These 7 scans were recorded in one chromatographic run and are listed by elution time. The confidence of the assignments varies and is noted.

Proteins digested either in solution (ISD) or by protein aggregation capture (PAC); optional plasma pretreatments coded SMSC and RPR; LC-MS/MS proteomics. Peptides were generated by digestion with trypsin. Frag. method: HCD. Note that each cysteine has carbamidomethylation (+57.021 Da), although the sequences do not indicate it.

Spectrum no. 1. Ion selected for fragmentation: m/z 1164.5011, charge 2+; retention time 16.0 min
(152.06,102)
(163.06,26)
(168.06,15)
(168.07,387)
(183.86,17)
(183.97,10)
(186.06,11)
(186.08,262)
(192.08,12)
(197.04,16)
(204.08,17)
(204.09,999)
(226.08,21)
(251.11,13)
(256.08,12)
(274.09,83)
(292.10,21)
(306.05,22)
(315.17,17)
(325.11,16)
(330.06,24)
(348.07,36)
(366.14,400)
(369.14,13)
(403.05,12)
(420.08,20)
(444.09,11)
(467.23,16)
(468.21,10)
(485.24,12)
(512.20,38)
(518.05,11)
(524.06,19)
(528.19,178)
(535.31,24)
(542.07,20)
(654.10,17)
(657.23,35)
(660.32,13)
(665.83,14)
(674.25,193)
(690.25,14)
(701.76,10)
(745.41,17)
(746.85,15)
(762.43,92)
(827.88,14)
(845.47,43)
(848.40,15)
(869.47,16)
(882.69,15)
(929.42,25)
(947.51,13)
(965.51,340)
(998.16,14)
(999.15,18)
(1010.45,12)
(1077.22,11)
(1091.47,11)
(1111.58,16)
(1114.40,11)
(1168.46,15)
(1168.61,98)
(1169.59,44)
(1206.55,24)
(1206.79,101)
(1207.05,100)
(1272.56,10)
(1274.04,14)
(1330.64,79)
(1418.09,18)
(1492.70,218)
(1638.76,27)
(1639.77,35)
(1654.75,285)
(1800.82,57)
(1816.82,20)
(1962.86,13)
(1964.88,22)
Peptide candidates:
  LNSSTIK, glycosylated (about 1566 Da of glycan, composition uncertain) - 0.90
Fragment matches: 168.07: HexNAc-2H2O, 186.08: HexNAc-H2O, 204.09: HexNAc, 315.17: b(3), 366.14: HexHexNAc, 485.24: b(5)-H2O, 512.20: HexHexNAcFuc, 528.19: Hex2HexNAc, 535.31: y(5), 665.83: Y3++, 746.85: Y4++, 762.43: Y0, 827.88: Y5++, 965.51: Y1, 1111.58: Y1+Fuc, 1168.61: Y2, 1330.64: Y3, 1492.70: Y4, 1654.75: Y5

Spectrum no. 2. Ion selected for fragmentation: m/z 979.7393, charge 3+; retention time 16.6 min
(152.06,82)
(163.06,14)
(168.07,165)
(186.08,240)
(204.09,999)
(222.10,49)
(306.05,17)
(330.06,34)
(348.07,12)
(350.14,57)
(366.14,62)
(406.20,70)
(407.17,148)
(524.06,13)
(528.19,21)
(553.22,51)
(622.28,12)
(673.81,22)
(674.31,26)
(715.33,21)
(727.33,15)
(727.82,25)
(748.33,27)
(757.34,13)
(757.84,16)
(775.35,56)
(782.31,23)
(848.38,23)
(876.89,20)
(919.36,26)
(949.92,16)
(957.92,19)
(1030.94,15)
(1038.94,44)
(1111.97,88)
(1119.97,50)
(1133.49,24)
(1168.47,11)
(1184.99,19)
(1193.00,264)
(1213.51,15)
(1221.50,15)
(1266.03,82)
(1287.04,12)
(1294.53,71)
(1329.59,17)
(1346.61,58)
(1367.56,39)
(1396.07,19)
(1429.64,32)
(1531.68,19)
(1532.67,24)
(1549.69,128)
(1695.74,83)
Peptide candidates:
  NVTLHCTDGSSR carrying about 1591 Da of N-glycan of unsettled composition - 0.90
Fragment matches: 168.07: HexNAc-2H2O, 186.08: HexNAc-H2O, 204.09: HexNAc, 366.14: HexHexNAc, 406.20: y(4), 528.19: Hex2HexNAc, 622.28: y(6), 673.81: Y0++, 674.31: Y0++ 13C, 775.35: Y1++, 782.31: y(7), 848.38: Y1+Fuc++, 876.89: Y2++, 919.36: y(8), 949.92: Y2+Fuc++, 957.92: Y3++, 1038.94: Y4++, 1119.97: Y5++, 1133.49: y(10), 1346.61: Y0, 1549.69: Y1, 1695.74: Y1+Fuc

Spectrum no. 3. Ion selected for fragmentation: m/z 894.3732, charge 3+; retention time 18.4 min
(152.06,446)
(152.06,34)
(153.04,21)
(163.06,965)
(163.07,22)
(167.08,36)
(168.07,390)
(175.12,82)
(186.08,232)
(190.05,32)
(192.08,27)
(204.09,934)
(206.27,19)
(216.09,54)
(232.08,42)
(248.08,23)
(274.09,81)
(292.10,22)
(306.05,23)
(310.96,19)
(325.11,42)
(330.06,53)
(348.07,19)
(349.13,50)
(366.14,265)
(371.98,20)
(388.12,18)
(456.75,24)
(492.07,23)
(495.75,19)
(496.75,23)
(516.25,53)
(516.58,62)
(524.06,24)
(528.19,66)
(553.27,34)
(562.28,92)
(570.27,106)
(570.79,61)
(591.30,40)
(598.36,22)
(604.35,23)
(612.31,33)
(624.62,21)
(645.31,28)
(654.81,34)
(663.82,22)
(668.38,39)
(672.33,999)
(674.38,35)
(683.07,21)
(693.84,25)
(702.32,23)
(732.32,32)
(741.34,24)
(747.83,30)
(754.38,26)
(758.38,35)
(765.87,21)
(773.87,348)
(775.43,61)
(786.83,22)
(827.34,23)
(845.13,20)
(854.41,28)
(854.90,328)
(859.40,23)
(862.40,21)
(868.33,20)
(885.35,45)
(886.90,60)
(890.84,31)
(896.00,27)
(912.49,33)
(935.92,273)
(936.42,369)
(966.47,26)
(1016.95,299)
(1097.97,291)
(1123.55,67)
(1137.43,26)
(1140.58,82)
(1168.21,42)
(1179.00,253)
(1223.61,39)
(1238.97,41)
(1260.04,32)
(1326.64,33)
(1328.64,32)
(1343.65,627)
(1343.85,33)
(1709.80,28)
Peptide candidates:
  NNHTASILDR, glycosylated (about 1541 Da of glycan, composition uncertain) - 0.90
Fragment matches: 168.07: HexNAc-2H2O, 175.12: y(1), 186.08: HexNAc-H2O, 204.09: HexNAc, 349.13: b(3)-NH3, 366.14: HexHexNAc, 456.75: y(8)++, 516.25: Y2+++, 516.58: Y2+++ 13C, 528.19: Hex2HexNAc, 570.27: Y3+++, 570.79: Y0++, 672.33: Y1++, 674.38: y(6), 773.87: Y2++, 775.43: y(7), 854.90: Y3++, 912.49: y(8), 935.92: Y4++, 936.42: Y4++ 13C, 1016.95: Y5++, 1140.58: Y0, 1343.65: Y1

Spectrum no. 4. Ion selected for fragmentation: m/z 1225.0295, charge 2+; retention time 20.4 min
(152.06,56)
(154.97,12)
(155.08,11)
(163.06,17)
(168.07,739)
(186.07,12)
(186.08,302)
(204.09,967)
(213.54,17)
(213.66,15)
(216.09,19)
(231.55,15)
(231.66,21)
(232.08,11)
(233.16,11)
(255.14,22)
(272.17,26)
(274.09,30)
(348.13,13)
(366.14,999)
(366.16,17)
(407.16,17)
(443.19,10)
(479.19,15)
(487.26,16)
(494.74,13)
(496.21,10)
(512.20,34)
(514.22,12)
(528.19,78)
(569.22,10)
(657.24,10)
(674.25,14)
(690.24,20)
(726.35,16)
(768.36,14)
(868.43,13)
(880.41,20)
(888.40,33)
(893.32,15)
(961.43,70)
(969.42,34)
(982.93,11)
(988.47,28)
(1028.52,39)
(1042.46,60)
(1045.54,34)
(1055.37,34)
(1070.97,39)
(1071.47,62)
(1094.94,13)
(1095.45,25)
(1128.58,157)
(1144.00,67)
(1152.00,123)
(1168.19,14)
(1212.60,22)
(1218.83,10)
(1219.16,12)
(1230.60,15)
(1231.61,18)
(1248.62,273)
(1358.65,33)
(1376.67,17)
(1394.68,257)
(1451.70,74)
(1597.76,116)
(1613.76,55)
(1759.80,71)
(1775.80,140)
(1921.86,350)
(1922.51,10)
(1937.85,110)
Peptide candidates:
  FLPSN[Glycan:HexNAc3Hex4Fuc1]GSAPR - 0.90
Calculated mass: 2448.0426 Da
Fragment matches: 168.07: HexNAc-2H2O, 186.08: HexNAc-H2O, 204.09: HexNAc, 233.16: a(2), 255.14: y(2)-NH3, 272.17: y(2), 366.14: HexHexNAc, 443.19: int PSNGS, 487.26: y(5), 512.20: HexHexNAcFuc, 514.22: int PSNGSA, 528.19: Hex2HexNAc, 726.35: Y2++, 768.36: y(8)-NH3, 888.40: Y4++, 969.42: Y5++, 1045.54: Y0, 1248.62: Y1, 1394.68: Y1+Fuc, 1451.70: Y2, 1597.76: Y2+Fuc, 1613.76: Y3, 1775.80: Y4, 1937.85: Y5

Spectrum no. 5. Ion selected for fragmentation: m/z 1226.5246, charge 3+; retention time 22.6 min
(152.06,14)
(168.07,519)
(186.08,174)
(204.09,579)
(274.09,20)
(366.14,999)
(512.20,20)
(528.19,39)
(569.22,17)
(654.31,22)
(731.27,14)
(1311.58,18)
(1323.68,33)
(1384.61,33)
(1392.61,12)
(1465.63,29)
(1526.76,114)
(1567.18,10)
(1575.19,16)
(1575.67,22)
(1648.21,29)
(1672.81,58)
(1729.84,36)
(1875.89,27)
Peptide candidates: unidentified

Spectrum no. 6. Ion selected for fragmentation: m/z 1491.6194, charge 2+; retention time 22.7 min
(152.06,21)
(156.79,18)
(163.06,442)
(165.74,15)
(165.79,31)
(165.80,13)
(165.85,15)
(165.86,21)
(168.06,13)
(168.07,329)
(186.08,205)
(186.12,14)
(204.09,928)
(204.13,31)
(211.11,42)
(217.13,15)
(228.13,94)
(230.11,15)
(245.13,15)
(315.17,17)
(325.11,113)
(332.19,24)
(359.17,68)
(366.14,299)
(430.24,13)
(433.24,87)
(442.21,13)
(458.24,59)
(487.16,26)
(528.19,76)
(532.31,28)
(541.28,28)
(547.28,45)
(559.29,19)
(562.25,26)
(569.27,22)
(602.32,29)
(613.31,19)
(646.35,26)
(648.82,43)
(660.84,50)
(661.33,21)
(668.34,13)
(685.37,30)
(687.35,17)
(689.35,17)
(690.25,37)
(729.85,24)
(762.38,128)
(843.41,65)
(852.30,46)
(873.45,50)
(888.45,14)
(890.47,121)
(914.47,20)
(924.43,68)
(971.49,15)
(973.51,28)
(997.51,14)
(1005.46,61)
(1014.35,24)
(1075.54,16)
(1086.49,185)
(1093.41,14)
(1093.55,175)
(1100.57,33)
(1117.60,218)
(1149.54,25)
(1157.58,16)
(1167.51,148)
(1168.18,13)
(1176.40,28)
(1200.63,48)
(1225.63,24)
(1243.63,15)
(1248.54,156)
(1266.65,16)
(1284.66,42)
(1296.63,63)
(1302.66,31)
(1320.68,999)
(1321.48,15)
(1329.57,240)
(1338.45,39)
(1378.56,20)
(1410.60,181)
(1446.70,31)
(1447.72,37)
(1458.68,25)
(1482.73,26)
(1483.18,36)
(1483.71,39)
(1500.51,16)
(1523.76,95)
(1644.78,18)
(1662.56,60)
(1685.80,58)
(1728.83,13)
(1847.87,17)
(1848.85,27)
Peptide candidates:
  VQPFN[Glycan:HexNAc2Hex9]VTQGK - 0.90
Calculated mass: 2981.2269 Da
Fragment matches: 168.07: HexNAc-2H2O, 186.08: HexNAc-H2O, 186.12: y(2)-H2O, 204.09: HexNAc, 204.13: y(2), 211.11: b(2)-NH3, 217.13: int PF-CO, 228.13: b(2), 230.11: int TQ, 245.13: int PF, 315.17: y(3)-NH3, 332.19: y(3), 359.17: int PFN, 366.14: HexHexNAc, 433.24: y(4), 458.24: int PFNV, 528.19: Hex2HexNAc, 532.31: y(5), 559.29: int PFNVT, 569.27: b(5)-NH3, 646.35: y(6), 660.84: Y1++, 668.34: b(6)-NH3, 685.37: b(6), 687.35: int PFNVTQ, 762.38: Y2++, 843.41: Y3++, 873.45: y(8)-NH3, 890.47: y(8), 914.47: b(8), 924.43: Y4++, 971.49: b(9), 1005.46: Y5++, 1117.60: Y0, 1320.68: Y1, 1523.76: Y2, 1685.80: Y3, 1847.87: Y4

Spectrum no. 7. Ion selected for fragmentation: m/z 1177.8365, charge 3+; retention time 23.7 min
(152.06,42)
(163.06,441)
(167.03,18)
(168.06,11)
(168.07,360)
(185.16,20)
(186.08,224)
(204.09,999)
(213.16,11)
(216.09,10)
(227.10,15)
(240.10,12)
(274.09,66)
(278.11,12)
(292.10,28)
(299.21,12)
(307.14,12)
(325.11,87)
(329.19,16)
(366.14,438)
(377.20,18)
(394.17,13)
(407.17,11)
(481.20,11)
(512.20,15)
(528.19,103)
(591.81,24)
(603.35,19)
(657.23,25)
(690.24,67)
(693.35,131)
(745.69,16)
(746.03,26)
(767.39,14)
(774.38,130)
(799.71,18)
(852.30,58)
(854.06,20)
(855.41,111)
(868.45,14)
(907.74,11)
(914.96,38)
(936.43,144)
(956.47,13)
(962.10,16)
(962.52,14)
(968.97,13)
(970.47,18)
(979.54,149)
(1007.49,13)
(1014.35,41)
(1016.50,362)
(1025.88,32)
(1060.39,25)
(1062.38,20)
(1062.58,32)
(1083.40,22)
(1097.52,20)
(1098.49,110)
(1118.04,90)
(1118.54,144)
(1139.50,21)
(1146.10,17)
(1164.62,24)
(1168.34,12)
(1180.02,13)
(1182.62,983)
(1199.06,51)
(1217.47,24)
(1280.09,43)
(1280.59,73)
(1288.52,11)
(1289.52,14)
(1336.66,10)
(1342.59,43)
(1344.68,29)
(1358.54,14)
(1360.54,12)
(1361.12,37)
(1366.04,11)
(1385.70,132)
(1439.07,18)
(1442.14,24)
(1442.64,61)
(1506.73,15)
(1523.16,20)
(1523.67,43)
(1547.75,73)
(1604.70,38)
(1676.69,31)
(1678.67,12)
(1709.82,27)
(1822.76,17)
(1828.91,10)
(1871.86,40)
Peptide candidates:
  KGLPEQQSPELENMTK plus an N-glycan near 1703 Da; its composition is open - 0.90
Fragment matches: 168.07: HexNAc-2H2O, 186.08: HexNAc-H2O, 204.09: HexNAc, 227.10: int PE, 299.21: b(3), 366.14: HexHexNAc, 528.19: Hex2HexNAc, 745.69: Y2+++, 746.03: Y2+++ 13C, 799.71: Y3+++, 868.45: b(8), 907.74: Y5+++, 914.96: Y0++, 1016.50: Y1++, 1118.04: Y2++, 1118.54: Y2++ 13C, 1199.06: Y3++, 1280.09: Y4++, 1280.59: Y4++ 13C, 1336.66: b(12), 1361.12: Y5++, 1828.91: Y0